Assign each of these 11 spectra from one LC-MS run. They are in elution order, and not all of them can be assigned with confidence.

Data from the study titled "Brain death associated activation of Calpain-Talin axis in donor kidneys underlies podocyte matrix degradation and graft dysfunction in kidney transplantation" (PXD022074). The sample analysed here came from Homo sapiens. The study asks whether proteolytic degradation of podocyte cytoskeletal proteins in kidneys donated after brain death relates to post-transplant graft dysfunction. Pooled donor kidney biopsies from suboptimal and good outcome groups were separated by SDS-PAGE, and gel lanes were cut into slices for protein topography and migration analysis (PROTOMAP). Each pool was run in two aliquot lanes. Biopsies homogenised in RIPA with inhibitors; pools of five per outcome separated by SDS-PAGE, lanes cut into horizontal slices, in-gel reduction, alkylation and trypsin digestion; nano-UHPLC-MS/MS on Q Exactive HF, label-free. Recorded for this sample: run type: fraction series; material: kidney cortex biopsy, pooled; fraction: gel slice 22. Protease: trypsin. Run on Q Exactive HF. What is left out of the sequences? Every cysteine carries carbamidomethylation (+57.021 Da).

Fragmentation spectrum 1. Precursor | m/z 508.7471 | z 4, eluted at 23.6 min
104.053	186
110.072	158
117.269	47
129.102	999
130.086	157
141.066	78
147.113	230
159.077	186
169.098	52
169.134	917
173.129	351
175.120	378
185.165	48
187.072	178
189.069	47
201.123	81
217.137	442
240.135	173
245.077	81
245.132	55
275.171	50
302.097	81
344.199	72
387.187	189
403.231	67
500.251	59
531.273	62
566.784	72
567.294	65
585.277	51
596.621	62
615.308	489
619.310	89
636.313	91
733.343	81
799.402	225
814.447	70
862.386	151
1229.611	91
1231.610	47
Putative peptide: LMGEDEKPAAKENSEGAGAK, almost certain, 99%
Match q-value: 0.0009
Peak labels:
104.053,imm. M
129.102,y1-H2O
130.086,y1-NH3
147.113,y1
201.123,y2-NH3
217.137,a2
240.135,internal PAA
245.132,b2
275.171,y3
302.097,internal GED
403.231,y5
531.273,y11^2
566.784,y12^2
596.621,y18^3
615.308,y13^2
619.310,y7
733.343,y8
862.386,y9
1229.611,y13

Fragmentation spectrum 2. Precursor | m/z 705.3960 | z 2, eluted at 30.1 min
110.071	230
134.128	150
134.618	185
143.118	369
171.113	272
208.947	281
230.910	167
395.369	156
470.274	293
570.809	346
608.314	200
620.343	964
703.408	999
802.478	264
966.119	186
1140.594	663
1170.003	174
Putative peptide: AVVGGSHVSTAAVVR, highly likely, 90%
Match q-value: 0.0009
Peak labels:
110.071,imm. H
143.118,a2
171.113,b2
470.274,y9^2
570.809,y12^2
608.314,b7
620.343,y13^2
703.408,y7
802.478,y8

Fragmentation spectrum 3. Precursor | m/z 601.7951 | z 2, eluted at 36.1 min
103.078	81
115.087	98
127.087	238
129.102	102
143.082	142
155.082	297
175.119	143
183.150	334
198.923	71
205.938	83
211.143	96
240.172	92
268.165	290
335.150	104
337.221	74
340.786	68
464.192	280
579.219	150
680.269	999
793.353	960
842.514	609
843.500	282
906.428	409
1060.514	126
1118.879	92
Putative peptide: AAGPLLTDECR, almost certain, 99%
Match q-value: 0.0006
Peak labels:
115.087,a2
127.087,internal GP-CO
143.082,b2
155.082,internal GP
175.119,y1
183.150,internal PL-CO
211.143,internal PL
268.165,internal GPL
335.150,y2
464.192,y3
579.219,y4
680.269,y5
793.353,y6
906.428,y7
1060.514,y9

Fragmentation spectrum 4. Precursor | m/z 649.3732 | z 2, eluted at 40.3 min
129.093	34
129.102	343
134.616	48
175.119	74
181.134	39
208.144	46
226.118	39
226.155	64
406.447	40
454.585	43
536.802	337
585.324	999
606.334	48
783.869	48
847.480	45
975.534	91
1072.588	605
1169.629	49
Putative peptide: KPPGAQLGFNIR, almost certain, 99%
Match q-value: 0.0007
Peak labels:
175.119,y1
208.144,b2-H2O
226.118,internal PGA
226.155,b2
536.802,y10^2
585.324,y11^2
606.334,y5
847.480,y7
975.534,y9
1072.588,y10

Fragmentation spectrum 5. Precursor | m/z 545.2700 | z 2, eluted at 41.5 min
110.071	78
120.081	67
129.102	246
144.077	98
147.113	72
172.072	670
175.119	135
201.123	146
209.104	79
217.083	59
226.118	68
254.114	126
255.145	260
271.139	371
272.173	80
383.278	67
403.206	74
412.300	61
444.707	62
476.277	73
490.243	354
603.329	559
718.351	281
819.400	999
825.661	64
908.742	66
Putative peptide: NGVTDLSMPR, almost certain, 99%
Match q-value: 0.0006
Peak labels:
144.077,a2
172.072,b2
175.119,y1
201.123,internal VT
217.083,internal TD
254.114,b3-NH3
255.145,y2-NH3
271.139,b3
272.173,y2
403.206,y3
490.243,y4
603.329,y5
718.351,y6
819.400,y7

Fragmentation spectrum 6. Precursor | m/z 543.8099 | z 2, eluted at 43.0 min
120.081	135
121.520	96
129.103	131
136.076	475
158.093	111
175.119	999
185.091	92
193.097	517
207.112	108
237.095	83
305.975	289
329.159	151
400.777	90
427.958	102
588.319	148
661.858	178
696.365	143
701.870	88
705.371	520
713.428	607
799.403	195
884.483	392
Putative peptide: unassigned

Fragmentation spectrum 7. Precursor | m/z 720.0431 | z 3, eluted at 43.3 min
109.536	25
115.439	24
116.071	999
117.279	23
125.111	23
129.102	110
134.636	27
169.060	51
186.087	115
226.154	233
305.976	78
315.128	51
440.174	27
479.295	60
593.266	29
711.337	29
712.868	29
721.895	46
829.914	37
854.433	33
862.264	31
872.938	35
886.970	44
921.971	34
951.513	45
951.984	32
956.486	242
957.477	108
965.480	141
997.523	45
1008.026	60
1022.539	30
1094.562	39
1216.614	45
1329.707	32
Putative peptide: ANESSPKPVGPPPERDIASLP, highly likely, 90%
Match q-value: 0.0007
Peak labels:
116.071,y1
169.060,b2-NH3
186.087,b2
226.154,internal PK
315.128,b3
479.295,internal PKPVG
829.914,b16^2
921.971,b18^2
956.486,b19-H2O^2
965.480,b19^2
997.523,y9
1329.707,y13-H2O

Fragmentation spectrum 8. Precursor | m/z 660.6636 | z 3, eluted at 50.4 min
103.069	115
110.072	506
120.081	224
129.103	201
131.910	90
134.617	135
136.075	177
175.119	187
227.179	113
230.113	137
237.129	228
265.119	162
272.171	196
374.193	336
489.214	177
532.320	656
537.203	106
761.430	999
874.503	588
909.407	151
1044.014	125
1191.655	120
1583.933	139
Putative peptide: VHHPDYNNELTQFLPR, highly likely, 90%
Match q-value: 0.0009
Peak labels:
110.072,imm. H
120.081,imm. F
136.075,imm. Y
175.119,y1
230.113,internal TQ
272.171,y2
374.193,b3
489.214,b8^2
532.320,y4
761.430,y6

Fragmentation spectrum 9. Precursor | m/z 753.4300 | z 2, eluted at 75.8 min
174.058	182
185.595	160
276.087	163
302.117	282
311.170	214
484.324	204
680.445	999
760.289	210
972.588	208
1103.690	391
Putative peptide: [Acetyl]-MQTPVNIPVPVLR, highly likely, 90%
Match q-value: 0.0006
Peak labels:
174.058,b1
302.117,b2
311.170,internal PVN
484.324,y4
680.445,y6
1103.690,y10

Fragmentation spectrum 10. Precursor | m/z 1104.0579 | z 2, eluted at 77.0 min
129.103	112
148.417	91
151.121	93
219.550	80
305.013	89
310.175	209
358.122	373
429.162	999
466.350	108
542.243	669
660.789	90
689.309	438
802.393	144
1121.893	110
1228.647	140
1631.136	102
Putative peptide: [Acetyl]-ADEALFLLLHNEM[Oxidation]VSGVYK, highly likely, 90%
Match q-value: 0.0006
Peak labels:
129.103,y1-H2O
310.175,y2
358.122,b3
429.162,b4
542.243,b5
689.309,b6
802.393,b7

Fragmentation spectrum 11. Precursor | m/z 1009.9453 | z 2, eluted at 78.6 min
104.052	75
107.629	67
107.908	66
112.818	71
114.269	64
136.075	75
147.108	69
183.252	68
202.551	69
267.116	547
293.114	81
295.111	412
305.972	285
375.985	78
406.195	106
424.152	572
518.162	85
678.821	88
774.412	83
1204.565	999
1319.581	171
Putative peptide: MYELYDPCTVMFFFR, highly likely, 90%
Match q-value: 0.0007
Peak labels:
104.052,imm. M
136.075,imm. Y
267.116,a2
293.114,internal YE
295.111,b2
406.195,internal YEL
424.152,b3
1204.565,y9
1319.581,y10